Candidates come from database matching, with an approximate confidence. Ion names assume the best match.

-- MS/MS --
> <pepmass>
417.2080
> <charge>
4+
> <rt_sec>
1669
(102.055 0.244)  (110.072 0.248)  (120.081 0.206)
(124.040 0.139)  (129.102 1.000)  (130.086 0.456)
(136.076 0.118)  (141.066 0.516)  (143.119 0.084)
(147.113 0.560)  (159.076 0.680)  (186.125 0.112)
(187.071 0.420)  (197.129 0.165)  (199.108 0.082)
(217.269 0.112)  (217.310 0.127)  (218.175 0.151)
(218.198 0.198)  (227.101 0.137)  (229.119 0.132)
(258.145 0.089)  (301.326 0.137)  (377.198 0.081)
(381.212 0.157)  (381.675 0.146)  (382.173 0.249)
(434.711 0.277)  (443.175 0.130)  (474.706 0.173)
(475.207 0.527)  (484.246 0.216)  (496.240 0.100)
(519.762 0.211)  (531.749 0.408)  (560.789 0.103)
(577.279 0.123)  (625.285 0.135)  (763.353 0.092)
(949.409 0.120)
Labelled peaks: imm E = 102.055, imm F = 120.081, y1-H2O = 129.102, y1-NH3 = 130.086, y1 = 147.113, b2 = 186.125, y2-H2O = 258.145, y6++ = 377.198, y7++ = 434.711, PETD internal = 443.175, y8++ = 484.246, b5-NH3 = 496.240, y9++ = 519.762, y10++ = 577.279
Candidates, best first:
1. GKPETDAVDRSFSEK 0.99
Modifications: none
Elemental formula: C70H112N20O27
Theoretical neutral mass: 1664.8006 Da
Mass error: +1.4 ppm
Bonds covered: 7 of 14
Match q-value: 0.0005
Protein's organism: Mus musculus
Neutral mass: 1664.803 Da

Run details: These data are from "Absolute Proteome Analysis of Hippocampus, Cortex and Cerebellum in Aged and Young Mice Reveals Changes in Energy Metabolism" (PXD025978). Source species: Mus musculus. The sample: strain: C57BL/10J; extract: SDS lysate, MED FASP LysC and trypsin digest. Digestion protease: trypsin. MS/MS on Q Exactive HF, fragmentation by HCD.